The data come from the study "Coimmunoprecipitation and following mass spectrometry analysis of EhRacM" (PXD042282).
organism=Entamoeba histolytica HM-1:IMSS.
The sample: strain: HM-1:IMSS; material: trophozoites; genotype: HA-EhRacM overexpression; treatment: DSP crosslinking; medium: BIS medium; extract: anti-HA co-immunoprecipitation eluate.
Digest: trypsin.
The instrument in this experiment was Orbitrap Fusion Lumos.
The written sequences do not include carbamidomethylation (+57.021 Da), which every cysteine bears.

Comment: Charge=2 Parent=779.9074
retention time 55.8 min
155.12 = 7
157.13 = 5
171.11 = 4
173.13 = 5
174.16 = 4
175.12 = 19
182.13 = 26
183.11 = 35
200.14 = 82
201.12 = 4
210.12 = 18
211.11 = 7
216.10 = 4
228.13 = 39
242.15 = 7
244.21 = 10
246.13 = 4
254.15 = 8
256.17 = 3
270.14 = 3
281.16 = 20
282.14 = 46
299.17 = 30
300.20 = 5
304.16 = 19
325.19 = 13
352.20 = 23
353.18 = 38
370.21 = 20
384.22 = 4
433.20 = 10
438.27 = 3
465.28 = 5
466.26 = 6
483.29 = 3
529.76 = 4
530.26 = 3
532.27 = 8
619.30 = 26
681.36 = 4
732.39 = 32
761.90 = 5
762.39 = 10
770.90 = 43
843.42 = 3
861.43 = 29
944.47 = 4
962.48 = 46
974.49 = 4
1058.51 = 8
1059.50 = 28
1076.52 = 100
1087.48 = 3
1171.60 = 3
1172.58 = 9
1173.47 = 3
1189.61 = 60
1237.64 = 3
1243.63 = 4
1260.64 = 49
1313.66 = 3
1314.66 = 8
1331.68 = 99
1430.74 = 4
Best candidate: QVAALNTELSVEER
Estimated confidence: very high, 99%
Matched intensity: 90%; Bond coverage: 13 of 13; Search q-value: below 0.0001; Protein: 14-3-3 protein 3 (EHI_006810, P42650); Species: Entamoeba histolytica; Neutral mass: 1557.800 Da; Order taken from the database: none
Explained peaks: y1 175.12, y2 304.16, y3 433.20, y4 532.27, y5 619.30, y6 732.39, y7 861.43, y8 962.48, y9 1076.52, y10 1189.61, y11 1260.64, y12 1331.68, y13 1430.74, b2 228.13, b3 299.17, b4 370.21, b5 483.29, y7-H2O 843.42, y8-H2O 944.47, y9-H2O 1058.51, y9-NH3 1059.50, y9-H2O++ 529.76, y9-NH3++ 530.26, y10-H2O 1171.60, y10-NH3 1172.58, y11-NH3 1243.63, y12-H2O 1313.66, y12-NH3 1314.66, b2-H2O 210.12, b2-NH3 211.11, b3-H2O 281.16, b3-NH3 282.14, b4-H2O 352.20, b4-NH3 353.18, b5-H2O 465.28, b5-NH3 466.26, b7-NH3 681.36, b12-H2O 1237.64, a2 200.14, prec-H2O++ 770.90, internal VA 171.11, internal LS-CO 173.13, internal LS-H2O 183.11, internal LS 201.12, internal NT 216.10, internal VAA 242.15, internal AAL 256.17